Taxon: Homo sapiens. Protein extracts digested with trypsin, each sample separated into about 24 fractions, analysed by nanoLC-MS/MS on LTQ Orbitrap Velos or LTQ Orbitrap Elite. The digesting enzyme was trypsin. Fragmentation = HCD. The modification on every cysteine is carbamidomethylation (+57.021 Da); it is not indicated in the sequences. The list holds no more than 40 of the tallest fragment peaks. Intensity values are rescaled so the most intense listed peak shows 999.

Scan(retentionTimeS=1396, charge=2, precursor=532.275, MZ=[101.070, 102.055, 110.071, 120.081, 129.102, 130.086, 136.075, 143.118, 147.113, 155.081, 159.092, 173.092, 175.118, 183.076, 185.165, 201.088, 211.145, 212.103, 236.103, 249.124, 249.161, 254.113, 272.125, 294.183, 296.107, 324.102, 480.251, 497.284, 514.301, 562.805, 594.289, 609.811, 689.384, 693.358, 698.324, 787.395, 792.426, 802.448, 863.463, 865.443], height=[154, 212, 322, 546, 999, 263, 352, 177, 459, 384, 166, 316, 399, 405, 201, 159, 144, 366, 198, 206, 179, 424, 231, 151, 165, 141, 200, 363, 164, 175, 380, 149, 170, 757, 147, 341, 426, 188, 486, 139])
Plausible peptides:
1) [Acetyl]-GTAVVNGEFK: 99%
Monoisotopic mass: 1062.5346 Da
Stretches of unproven order: G1-T2, G7-E8
Peak labels: 102.055 -> immonium E; 120.081 -> immonium F; 129.102 -> y1-H2O; 130.086 -> y1-NH3; 147.113 -> y1; 173.092 -> a2; 183.076 -> b2-H2O; 201.088 -> b2; 254.113 -> b3-H2O; 272.125 -> b3; 294.183 -> y2; 480.251 -> y4; 594.289 -> y5; 693.358 -> y6; 792.426 -> y7; 863.463 -> y8